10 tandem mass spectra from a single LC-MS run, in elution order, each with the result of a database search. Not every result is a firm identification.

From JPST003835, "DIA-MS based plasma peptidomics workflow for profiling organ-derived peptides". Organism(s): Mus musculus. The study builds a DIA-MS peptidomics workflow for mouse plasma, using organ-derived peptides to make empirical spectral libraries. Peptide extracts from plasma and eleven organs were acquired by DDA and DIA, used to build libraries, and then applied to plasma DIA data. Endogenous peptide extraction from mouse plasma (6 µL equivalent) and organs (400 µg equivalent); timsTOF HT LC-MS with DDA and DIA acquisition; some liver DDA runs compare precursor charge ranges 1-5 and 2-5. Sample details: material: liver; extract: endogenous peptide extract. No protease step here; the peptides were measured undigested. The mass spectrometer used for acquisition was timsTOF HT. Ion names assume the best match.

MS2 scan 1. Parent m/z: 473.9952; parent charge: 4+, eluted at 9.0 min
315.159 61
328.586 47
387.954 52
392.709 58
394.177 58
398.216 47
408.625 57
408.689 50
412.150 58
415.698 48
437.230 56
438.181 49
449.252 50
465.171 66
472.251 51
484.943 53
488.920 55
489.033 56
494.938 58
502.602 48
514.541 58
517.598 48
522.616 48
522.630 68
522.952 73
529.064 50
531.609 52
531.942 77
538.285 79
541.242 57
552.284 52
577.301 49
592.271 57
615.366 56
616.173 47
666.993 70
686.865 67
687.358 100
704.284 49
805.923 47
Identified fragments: {"b5": 592.271, "b12 2+": 686.865, "b14 2+": 805.923, "y6-H2O": 687.358, "b6-NH3": 704.284}
Candidates:
  DKYNAEKPKNAIHTYT (tentative)

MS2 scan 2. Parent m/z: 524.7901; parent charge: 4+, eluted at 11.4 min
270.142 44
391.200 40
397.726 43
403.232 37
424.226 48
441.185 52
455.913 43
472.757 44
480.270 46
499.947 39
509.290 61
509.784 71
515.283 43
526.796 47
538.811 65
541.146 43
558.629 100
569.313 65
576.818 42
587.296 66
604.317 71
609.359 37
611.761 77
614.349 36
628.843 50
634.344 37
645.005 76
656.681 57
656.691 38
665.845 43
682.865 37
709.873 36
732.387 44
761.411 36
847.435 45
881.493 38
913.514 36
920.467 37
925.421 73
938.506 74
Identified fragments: {"y6 2+": 397.726, "y7": 881.493, "y8": 938.506, "y10 2+": 576.818, "y11 2+": 634.344, "y12 2+": 682.865, "b5": 604.317, "b8 2+": 472.757, "b15 3+": 558.629, "b5-NH3": 587.296}
Candidates:
  RFDGKKPDTLGSNTRLYK (good)
Calculated mass: 2095.1174 Da; Bonds covered: 8 of 17; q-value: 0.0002; Taxon: Mus musculus; Order not shown by the fragments: R1-K5, T9-L10, N13-R15, L16-K18

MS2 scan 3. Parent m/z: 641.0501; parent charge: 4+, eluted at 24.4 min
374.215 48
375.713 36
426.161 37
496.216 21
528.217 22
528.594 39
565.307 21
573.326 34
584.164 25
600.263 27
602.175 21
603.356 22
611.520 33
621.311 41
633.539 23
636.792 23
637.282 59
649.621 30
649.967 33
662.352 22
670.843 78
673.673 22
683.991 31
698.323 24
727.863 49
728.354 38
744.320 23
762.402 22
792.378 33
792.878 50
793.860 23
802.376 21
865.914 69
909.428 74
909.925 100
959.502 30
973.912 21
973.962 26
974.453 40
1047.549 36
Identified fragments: {"y6 2+": 374.215, "y8": 959.502, "y13 2+": 727.863, "y14 2+": 792.378, "y14 3+": 528.594, "y15 2+": 865.914, "y16 2+": 909.428, "y17 2+": 973.962, "b8": 744.320, "b5-NH3": 426.161, "b6-H2O": 496.216, "p-NH3 4+": 636.792, "y14 2+ iso1": 792.878, "y16 2+ iso1": 909.925}
Candidates:
  QAGADATESFEDVGHSPDAREMLK (good)
Calculated mass: 2560.1500 Da; Bonds covered: 7 of 23; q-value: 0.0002; Taxon: Mus musculus; Order not shown by the fragments: Q1-T7, D12-S16, P17-D18, A19-K24

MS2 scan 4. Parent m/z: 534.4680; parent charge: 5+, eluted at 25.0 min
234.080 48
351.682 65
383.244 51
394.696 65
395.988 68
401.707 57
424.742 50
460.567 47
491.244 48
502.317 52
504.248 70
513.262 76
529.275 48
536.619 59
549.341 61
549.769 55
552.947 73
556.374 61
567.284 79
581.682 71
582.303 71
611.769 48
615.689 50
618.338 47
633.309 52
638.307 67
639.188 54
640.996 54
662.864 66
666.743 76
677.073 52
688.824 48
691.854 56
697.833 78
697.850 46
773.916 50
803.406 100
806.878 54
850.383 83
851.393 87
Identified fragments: {"y4": 638.307, "y6": 850.383, "y16 3+": 640.996, "y11-NH3 2+": 688.824, "b5-H2O": 567.284, "y6 iso1": 851.393}
Candidates:
  EKQAQYLGM(ox)PINGPFKPDHYRY (tentative)

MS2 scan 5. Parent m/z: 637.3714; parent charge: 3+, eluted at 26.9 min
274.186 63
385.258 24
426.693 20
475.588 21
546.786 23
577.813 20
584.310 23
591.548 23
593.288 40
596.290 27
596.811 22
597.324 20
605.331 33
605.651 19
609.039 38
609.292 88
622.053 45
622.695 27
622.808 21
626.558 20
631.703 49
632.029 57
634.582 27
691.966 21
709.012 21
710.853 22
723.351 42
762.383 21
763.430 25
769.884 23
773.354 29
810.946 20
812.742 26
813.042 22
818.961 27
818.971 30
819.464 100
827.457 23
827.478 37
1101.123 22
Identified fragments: {"y2": 274.186, "y13 2+": 763.430, "y14 2+": 827.478, "b4": 385.258, "b15 2+": 818.961, "p-NH3 3+": 631.703}
Candidates:
  KGAKNILDVARQLNDVR (tentative)

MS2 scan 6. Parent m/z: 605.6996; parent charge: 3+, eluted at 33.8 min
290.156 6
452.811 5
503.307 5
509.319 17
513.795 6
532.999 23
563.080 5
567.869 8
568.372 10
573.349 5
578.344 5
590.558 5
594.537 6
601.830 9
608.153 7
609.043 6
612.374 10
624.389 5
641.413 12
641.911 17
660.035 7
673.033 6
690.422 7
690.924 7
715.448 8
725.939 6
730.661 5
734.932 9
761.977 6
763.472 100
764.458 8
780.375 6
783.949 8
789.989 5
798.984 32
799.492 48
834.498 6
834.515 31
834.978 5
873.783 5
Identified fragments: {"y9 2+": 567.869, "y10 2+": 641.413, "y12 2+": 763.472, "y12 3+": 509.319, "y13 2+": 798.984, "y14 2+": 834.515, "b14 2+": 834.978, "y9 2+ iso1": 568.372, "y10 2+ iso1": 641.911, "y13 2+ iso1": 799.492}
Candidates:
  FAAPFFIVRHQLLKK (good)
Calculated mass: 1814.0719 Da; Bonds covered: 6 of 14; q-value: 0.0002; Taxon: Mus musculus; Order not shown by the fragments: P4-F5, I7-K14

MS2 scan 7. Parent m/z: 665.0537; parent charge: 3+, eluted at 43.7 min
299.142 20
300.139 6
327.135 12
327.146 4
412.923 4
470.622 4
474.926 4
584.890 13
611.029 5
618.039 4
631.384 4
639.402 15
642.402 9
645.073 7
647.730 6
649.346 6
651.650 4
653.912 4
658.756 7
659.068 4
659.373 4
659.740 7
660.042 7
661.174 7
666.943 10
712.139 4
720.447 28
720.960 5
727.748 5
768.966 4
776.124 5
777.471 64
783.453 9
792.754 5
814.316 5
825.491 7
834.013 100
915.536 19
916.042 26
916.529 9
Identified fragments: {"y9 2+": 584.890, "y10 2+": 642.402, "y12 2+": 720.447, "y13 2+": 777.471, "y14 2+": 834.013, "y15 2+": 915.536, "b2": 327.135, "y14-NH3 2+": 825.491, "a2": 299.142, "p-NH3 3+": 659.373, "y15 2+ iso1": 916.042}
Candidates:
  YYLNGVDALRLKLWLR (good)
Calculated mass: 1992.1309 Da; Bonds covered: 6 of 15; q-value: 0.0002; Taxon: Mus musculus; Order not shown by the fragments: G5-V6, A8-R16

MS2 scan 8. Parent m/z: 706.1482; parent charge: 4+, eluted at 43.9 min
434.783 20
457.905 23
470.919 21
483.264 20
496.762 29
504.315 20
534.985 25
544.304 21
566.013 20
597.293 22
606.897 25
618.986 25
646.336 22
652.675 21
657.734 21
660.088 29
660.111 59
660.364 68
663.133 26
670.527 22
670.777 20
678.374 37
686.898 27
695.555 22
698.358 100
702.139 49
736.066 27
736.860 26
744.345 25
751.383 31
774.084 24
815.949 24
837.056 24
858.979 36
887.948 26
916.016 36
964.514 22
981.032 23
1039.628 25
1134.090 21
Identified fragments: {"y4": 504.315, "y9": 1039.628, "y11 2+": 686.898, "y14 2+": 858.979, "y22 4+": 660.111, "b7": 751.383, "b9 2+": 496.762, "y11-NH3 2+": 678.374, "b6-NH3": 597.293, "b10-H2O 2+": 544.304, "y22 4+ iso1": 660.364}
Candidates:
  LAKEGDHLQISKEWFTAHIIPFLK (good)
Calculated mass: 2820.5327 Da; Bonds covered: 7 of 23; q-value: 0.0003; Taxon: Mus musculus; Order not shown by the fragments: L1-A2, K3-H7, L8-Q9, S11-E13, W14-F15, T16-I20, P21-K24

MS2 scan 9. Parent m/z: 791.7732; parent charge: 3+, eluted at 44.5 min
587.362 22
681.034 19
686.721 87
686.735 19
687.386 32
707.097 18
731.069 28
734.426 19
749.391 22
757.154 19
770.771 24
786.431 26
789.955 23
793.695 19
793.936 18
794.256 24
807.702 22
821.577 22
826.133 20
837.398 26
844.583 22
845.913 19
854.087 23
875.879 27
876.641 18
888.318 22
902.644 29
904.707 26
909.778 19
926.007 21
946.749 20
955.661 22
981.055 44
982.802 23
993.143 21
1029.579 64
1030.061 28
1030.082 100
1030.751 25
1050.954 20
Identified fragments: {"y17 2+": 981.055, "y18 2+": 1029.579, "y18 3+": 686.721, "y12-NH3 2+": 687.386, "y18 2+ iso1": 1030.082}
Candidates:
  AIMPISELQGRWATQVFKGLK (tentative)

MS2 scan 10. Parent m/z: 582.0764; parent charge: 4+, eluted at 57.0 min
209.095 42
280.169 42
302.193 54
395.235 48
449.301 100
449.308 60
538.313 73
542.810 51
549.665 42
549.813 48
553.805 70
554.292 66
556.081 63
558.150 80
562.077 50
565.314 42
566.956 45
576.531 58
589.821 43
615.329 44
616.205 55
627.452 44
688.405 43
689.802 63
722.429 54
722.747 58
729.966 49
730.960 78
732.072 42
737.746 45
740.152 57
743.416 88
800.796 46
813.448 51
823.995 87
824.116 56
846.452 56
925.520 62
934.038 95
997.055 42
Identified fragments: {"y5": 627.452, "y12 3+": 449.301, "y13 2+": 730.960, "y14 2+": 823.995, "y14 3+": 549.665, "y16 2+": 934.038, "y19 3+": 743.416, "b15 3+": 566.956, "b19 3+": 732.072, "y16-NH3 2+": 925.520}
Candidates:
  PM(ox)TLGYWDIRGLAHAIRLLL (good)
Calculated mass: 2324.2827 Da; Bonds covered: 7 of 19; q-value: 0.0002; Order not shown by the fragments: M2-L4, G5-Y6, I9-A15, I16-L19